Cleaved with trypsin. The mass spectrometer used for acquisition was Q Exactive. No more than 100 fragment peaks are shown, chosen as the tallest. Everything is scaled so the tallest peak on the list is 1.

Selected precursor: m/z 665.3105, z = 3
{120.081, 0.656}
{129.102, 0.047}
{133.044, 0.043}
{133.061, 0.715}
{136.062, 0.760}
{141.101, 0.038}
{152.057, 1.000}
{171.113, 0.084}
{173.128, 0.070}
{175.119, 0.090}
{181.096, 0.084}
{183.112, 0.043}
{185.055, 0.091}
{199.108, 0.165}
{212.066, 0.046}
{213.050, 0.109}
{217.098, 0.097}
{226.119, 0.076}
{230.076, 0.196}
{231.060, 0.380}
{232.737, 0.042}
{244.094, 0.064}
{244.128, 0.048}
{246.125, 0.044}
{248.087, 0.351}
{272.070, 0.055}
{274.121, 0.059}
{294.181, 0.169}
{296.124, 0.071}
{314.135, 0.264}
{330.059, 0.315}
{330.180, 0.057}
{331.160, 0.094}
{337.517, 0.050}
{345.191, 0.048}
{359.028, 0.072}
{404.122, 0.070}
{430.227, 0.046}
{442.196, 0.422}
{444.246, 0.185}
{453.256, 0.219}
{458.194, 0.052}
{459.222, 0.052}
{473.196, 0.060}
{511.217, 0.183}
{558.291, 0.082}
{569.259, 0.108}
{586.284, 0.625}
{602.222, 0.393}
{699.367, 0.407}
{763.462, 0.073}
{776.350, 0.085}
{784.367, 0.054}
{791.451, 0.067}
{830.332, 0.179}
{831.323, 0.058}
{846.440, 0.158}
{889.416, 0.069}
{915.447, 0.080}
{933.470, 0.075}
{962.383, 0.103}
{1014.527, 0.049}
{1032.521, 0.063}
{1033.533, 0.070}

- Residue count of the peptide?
  Residue count: 17.

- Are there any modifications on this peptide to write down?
  Yes. What should be reported: carbamidomethylation on C14.

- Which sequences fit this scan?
  - KDDNIIFSVPTDQC[Carbamidomethyl]IDN, probability 99%

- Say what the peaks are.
  133.061: y1
120.081: imm F
586.284: b5
442.196: PTDQ internal
699.367: b6
602.222: PTDQC[Carbamidomethyl] internal
231.060: y2-NH3
248.087: y2
314.135: PTD internal
230.076: y2-H2O
846.440: b7
569.259: b5-NH3
962.383: y8
331.160: a3
558.291: a5
915.447: b8-H2O
226.119: b2-H2O
933.470: b8
296.124: PTD-H2O internal
1033.533: b9 iso1
404.122: DQC[Carbamidomethyl] internal
1032.521: b9
473.196: b4
1014.527: b9-H2O
244.128: b2
133.044: imm C(cam)

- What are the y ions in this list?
  y1, y2 and y8.

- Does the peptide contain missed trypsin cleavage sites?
  The peptide has 1, after K1.

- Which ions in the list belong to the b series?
  b2, b4, b5, b6, b7, b8 and b9.

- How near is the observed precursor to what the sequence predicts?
  Taking 665.3106 as the calculated m/z, the error equals -0.1 ppm.